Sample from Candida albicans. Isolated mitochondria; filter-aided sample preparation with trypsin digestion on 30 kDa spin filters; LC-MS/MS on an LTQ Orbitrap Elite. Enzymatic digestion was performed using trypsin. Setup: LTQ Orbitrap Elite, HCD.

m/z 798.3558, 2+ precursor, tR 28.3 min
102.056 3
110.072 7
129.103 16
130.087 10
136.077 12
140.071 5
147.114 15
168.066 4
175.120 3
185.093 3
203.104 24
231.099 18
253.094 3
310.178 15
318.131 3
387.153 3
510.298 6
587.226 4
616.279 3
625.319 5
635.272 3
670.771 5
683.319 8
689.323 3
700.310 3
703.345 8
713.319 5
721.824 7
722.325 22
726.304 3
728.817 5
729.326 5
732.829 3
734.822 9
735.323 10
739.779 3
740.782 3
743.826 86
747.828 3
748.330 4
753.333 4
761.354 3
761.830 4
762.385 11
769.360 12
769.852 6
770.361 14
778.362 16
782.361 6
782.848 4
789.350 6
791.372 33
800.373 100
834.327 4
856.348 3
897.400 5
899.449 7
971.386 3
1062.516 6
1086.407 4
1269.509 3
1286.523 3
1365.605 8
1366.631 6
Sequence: TESSEYHHDSLYK
Reliability: 99%
Theoretical neutral mass: 1594.6900 Da
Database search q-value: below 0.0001
Neutral mass: 1594.697 Da
Order not fixed by the main ion series: S4-E5
Marked peaks: y1 = 147.114 | y2 = 310.178 | y4 = 510.298 | y5 = 625.319 | y6 = 762.385 | y7 = 899.449 | y8 = 1062.516 | y11 = 1365.605 | y11++ = 683.319 | y12++ = 747.828 | b2 = 231.099 | b3 = 318.131 | b7 = 834.327 | b8 = 971.386 | b9 = 1086.407 | b10++ = 587.226 | b11 = 1286.523 | y1-H2O = 129.103 | y1-NH3 = 130.087 | b4-H2O = 387.153 | a2 = 203.104 | parent-H2O++ = 789.350 | imm. E = 102.056 | imm. H = 110.072 | imm. Y = 136.077 | y12++ isotope = 748.330